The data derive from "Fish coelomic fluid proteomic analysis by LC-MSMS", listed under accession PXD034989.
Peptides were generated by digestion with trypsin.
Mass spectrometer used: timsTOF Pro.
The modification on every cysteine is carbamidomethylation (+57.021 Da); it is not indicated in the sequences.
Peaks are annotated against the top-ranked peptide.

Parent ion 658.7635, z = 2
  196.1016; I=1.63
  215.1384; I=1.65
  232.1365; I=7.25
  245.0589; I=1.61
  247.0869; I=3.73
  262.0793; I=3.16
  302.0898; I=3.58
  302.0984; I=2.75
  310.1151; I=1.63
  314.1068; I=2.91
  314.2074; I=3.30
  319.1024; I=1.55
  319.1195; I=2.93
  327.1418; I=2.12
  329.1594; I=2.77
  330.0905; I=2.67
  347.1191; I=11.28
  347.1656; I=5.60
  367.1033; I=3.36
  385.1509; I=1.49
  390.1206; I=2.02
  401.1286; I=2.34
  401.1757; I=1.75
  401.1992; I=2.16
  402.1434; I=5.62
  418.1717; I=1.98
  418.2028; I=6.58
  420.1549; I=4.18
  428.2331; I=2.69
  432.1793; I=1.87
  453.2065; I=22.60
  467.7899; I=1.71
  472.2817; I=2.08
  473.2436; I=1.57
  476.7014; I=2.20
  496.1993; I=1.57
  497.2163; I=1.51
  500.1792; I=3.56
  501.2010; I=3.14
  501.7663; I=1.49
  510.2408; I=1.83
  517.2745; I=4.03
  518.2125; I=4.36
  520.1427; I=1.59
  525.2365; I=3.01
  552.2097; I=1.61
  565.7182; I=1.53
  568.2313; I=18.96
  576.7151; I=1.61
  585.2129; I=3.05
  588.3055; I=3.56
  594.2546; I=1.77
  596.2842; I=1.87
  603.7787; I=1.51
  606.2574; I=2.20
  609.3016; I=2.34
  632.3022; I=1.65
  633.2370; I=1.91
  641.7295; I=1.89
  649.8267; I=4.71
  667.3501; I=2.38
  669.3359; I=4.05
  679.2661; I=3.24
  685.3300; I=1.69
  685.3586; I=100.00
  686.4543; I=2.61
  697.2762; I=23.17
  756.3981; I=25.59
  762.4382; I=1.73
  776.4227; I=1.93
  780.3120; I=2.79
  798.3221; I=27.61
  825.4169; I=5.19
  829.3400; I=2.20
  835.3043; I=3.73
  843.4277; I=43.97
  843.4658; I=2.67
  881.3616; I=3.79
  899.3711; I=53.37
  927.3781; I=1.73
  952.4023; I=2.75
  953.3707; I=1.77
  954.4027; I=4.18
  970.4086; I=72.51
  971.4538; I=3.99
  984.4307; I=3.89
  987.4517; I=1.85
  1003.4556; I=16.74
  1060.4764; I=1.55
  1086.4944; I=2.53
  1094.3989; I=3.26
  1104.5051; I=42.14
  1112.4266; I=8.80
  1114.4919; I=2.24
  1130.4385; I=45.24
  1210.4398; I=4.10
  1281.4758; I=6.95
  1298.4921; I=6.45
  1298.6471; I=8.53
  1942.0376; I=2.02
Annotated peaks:
319.1195: a2
347.1191: b2
453.2065: y3
476.7014: y8-18^2
565.7182: y9^2
568.2313: y4
679.2661: y5-18
697.2762: y5
780.3120: y6-18
798.3221: y6
881.3616: y7-18
899.3711: y7
952.4023: y8-18
953.3707: y8-17
970.4086: y8
1112.4266: y9-18
1130.4385: y9
Assignment: WCATTEDYDR
Match probability: 99%
Mods: only the fixed ones | Precursor mass error: -1.1 ppm | Intensity explained: 40% | Precursor neutral mass: 1315.512 Da